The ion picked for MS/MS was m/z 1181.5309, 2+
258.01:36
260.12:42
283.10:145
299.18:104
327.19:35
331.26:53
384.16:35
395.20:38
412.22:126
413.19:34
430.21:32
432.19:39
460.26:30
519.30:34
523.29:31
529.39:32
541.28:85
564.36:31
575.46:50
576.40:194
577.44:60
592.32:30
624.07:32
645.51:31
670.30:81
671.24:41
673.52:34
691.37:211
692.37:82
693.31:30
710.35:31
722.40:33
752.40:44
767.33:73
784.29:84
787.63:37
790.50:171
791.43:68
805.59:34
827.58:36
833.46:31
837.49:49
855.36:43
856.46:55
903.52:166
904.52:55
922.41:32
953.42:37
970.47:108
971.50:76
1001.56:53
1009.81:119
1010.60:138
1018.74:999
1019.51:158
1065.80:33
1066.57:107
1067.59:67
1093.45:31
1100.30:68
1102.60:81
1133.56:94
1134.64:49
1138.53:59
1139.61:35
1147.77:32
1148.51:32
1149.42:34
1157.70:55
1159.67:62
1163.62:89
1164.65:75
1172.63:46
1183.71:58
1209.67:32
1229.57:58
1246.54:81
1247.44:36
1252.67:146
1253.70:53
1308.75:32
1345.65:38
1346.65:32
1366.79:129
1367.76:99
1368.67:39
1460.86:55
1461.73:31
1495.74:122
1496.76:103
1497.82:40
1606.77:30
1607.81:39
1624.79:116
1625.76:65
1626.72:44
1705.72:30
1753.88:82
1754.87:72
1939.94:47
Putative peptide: YYPGQEEENADYLVDGGMAIK
Confidence in the match: near certain
Modifications: none
Theoretical neutral mass: 2361.0471 Da
Error: +0.1 ppm
Share of listed intensity explained: 51%
Bond coverage: 14 of 20
Peptide ends: one end was not made by the enzyme
Order taken from the database: P3-Q5, A10-D11, G17-M18, I20-K21
Fragment ions:
260.12 y2
331.26 y3
519.30 y5
576.40 y6
691.37 y7
790.50 y8
903.52 y9
1066.57 y10
1252.67 y12
1366.79 y13
1495.74 y14
1624.79 y15
1753.88 y16
1018.74 y19²⁺
327.19 b2
1163.62 y11-H2O
1606.77 y15-H2O
1607.81 y15-NH3
592.32 b5-NH3
1093.45 b9-NH3
299.18 a2
710.35 a6
1172.63 prec-H2O²⁺
577.44 y6+i
692.37 y7+i
791.43 y8+i
904.52 y9+i
1067.59 y10+i
1253.70 y12+i
1367.76 y13+i
1496.76 y14+i
1625.76 y15+i
1754.87 y16+i

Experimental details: Experimental condition: organism: enrichment culture (Acetobacterium wieringae and Comamonas sp.); material: cells; medium: H2/bicarbonate minimal medium; treatment: no isoprene; time: 10 days. Protein digestion was performed with trypsin. Fragmentation: HCD; instrument: Orbitrap Fusion Lumos. Fragment tolerance: 0.5 m/z.